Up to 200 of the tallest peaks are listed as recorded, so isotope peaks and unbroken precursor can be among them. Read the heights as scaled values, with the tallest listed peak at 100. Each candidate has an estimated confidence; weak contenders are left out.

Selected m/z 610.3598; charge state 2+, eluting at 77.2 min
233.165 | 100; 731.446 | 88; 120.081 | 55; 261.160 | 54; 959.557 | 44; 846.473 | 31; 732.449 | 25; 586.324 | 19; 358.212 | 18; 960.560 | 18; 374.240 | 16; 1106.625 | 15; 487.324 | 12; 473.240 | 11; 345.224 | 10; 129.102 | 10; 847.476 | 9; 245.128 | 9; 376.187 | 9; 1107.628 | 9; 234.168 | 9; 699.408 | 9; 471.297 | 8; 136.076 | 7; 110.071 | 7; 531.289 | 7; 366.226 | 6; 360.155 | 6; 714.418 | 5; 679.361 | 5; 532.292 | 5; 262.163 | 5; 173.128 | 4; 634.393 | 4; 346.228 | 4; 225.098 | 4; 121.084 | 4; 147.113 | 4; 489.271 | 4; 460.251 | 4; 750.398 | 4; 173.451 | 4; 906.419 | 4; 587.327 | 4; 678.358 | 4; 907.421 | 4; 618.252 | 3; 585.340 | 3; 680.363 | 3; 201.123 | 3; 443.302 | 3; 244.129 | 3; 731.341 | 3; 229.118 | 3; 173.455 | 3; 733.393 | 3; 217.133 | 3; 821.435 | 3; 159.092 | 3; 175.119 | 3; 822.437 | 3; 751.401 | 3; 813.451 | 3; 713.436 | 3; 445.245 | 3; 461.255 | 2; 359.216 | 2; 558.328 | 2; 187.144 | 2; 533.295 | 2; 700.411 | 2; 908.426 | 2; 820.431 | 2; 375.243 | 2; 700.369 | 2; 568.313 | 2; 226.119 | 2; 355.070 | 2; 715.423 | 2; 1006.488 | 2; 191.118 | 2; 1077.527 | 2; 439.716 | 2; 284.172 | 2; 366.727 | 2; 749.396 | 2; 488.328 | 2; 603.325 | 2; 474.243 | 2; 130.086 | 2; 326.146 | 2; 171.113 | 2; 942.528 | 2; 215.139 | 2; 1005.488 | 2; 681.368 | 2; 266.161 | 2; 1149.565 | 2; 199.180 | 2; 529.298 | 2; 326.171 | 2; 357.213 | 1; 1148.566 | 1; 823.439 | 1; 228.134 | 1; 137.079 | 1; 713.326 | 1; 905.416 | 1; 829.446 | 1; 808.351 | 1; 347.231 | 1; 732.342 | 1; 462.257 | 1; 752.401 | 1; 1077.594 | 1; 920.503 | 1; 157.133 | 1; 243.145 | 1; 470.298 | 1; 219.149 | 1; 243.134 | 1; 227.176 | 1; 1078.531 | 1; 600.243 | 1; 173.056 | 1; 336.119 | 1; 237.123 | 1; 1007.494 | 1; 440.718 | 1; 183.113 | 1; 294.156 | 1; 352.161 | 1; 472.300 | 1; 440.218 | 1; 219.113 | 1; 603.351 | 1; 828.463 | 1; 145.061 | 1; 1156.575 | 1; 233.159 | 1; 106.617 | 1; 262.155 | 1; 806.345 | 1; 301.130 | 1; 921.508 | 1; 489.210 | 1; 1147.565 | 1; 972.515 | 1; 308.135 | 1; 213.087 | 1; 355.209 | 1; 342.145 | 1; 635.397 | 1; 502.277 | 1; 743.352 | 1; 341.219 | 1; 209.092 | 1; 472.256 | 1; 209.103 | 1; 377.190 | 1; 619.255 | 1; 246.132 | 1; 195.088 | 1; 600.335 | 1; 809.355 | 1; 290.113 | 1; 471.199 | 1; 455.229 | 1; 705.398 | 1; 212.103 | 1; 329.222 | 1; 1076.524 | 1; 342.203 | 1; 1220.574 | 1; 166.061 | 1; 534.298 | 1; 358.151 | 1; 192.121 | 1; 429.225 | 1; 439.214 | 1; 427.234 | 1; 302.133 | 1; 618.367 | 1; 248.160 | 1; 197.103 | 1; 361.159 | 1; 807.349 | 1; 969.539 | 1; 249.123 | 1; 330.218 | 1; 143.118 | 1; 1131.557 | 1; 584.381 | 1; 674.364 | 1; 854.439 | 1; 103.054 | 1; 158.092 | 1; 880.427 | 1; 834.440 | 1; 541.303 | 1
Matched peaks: 147.113 -> y1 | 487.324 -> y4 | 634.393 -> y5 | 731.446 -> y6 | 366.226 -> y6++ | 1106.625 -> y9 | 261.160 -> b2 | 374.240 -> b3 | 489.271 -> b4 | 586.324 -> b5 | 733.393 -> b6 | 846.473 -> b7 | 959.557 -> b8 | 129.102 -> y1-H2O | 130.086 -> y1-NH3 | 243.145 -> y2-H2O | 244.129 -> y2-NH3 | 357.213 -> y3-NH3 | 470.298 -> y4-NH3 | 714.418 -> y6-NH3 | 829.446 -> y7-NH3 | 942.528 -> y8-NH3 | 568.313 -> b5-H2O | 828.463 -> b7-H2O | 233.165 -> a2 | 558.328 -> a5 | 705.398 -> a6 | 199.180 -> int. LL-CO | 201.123 -> int. LD-CO | 213.087 -> int. DP | 217.133 -> int. PF-CO | 227.176 -> int. LL | 228.134 -> int. LN | 229.118 -> int. LD | 245.128 -> int. PF | 326.171 -> int. LDP | 341.219 -> int. LLN | 358.212 -> int. PFL | 360.155 -> int. DPF | 376.187 -> int. FLD | 471.297 -> int. PFLL | 473.240 -> int. FLDP | 585.340 -> int. PFLLN | 120.081 -> immonium F | 121.084 -> immonium F M+1 | 234.168 -> a2 M+1 | 246.132 -> int. PF M+1 | 262.163 -> b2 M+1 | 359.216 -> int. PFL M+1 | 361.159 -> int. DPF M+1 | 366.727 -> y6++ M+1 | 375.243 -> b3 M+1 | 377.190 -> int. FLD M+1 | 472.300 -> int. PFLL M+1 | 474.243 -> int. FLDP M+1 | 488.328 -> y4 M+1 | 587.327 -> b5 M+1 | 635.397 -> y5 M+1 | 715.423 -> y6-NH3 M+1 | 732.449 -> y6 M+1 | 847.476 -> b7 M+1 | 960.560 -> b8 M+1 | 1107.628 -> y9 M+1
Best match: IFLDPFLLNK
Est. probability: 0.99
Also possible: none in contention
Precursor mass error: +3.1 ppm
Explained intensity: 73%
Bond coverage: 9 of 9
Source protein: Lipooligosaccharide nodulation factor exporter, NolG-like (SMUL_1712, A0AA86ANR0)
Organism: Sulfurospirillum multivorans
Observed mass: 1218.705 Da
Order taken from the database: none

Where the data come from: Species listed for the study: Sulfurospirillum multivorans and Sulfurospirillum cavolei NBRC 109482. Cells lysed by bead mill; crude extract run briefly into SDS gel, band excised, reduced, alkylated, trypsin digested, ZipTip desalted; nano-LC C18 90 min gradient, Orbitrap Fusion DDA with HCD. Sample conditions: material: cells; extract: crude extract, short SDS gel cleanup. Protease: trypsin. Spectra were recorded on Orbitrap Fusion using HCD fragmentation.